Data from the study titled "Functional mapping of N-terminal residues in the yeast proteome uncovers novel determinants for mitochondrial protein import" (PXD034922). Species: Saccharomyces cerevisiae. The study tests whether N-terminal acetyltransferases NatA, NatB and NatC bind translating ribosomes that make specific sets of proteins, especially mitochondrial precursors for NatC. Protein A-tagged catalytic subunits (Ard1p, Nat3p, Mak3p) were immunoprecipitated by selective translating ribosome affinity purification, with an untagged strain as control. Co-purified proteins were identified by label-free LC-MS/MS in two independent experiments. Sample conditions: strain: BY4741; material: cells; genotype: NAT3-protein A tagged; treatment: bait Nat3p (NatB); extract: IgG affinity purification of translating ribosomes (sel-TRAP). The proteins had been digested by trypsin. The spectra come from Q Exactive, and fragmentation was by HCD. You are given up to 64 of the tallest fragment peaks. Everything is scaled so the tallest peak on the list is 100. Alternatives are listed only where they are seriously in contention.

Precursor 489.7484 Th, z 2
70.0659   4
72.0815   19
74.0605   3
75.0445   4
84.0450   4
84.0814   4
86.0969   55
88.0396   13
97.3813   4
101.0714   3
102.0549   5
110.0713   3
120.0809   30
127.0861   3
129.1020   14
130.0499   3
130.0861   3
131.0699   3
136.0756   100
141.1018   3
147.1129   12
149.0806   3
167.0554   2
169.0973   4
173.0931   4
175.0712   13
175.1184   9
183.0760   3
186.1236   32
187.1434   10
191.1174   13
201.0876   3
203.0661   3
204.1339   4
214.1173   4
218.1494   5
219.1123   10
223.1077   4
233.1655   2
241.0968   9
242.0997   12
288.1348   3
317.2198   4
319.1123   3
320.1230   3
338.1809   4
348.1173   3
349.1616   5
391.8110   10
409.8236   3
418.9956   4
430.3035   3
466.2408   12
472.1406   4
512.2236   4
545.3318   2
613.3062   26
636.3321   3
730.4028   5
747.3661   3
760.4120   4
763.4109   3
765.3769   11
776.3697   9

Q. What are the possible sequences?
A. NVEFGDLGK
How sure: firm

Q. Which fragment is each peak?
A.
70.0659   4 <n/a>
72.0815   19 <imm(V)>
74.0605   3 <n/a>
75.0445   4 <n/a>
84.0450   4 <imm(E-18)>
84.0814   4 <imm(K-17)>
86.0969   55 <imm(L/I)>
88.0396   13 <imm(D)>
97.3813   4 <n/a>
101.0714   3 <n/a>
102.0549   5 <imm(E)>
110.0713   3 <n/a>
120.0809   30 <imm(F)>
127.0861   3 <n/a>
129.1020   14 <y1-18>
130.0499   3 <n/a>
130.0861   3 <y1-17>
131.0699   3 <n/a>
136.0756   100 <n/a>
141.1018   3 <n/a>
147.1129   12 <y1>
149.0806   3 <n/a>
167.0554   2 <n/a>
169.0973   4 <n/a>
173.0931   4 <n/a>
175.0712   13 <n/a>
175.1184   9 <n/a>
183.0760   3 <n/a>
186.1236   32 <a2>
187.1434   10 <n/a>
191.1174   13 <n/a>
201.0876   3 <n/a>
203.0661   3 <n/a>
204.1339   4 <y2>
214.1173   4 <b2>
218.1494   5 <n/a>
219.1123   10 <n/a>
223.1077   4 <n/a>
233.1655   2 <n/a>
241.0968   9 <n/a>
242.0997   12 <n/a>
288.1348   3 <n/a>
317.2198   4 <y3>
319.1123   3 <n/a>
320.1230   3 <int(FGD)>
338.1809   4 <n/a>
348.1173   3 <n/a>
349.1616   5 <n/a>
391.8110   10 <n/a>
409.8236   3 <n/a>
418.9956   4 <n/a>
430.3035   3 <n/a>
466.2408   12 <n/a>
472.1406   4 <n/a>
512.2236   4 <n/a>
545.3318   2 <n/a>
613.3062   26 <n/a>
636.3321   3 <y6>
730.4028   5 <n/a>
747.3661   3 <y7-18>
760.4120   4 <n/a>
763.4109   3 <n/a>
765.3769   11 <y7>
776.3697   9 <n/a>

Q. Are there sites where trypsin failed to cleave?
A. No missed cleavages.

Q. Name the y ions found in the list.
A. y1, y2, y3, y6 and y7.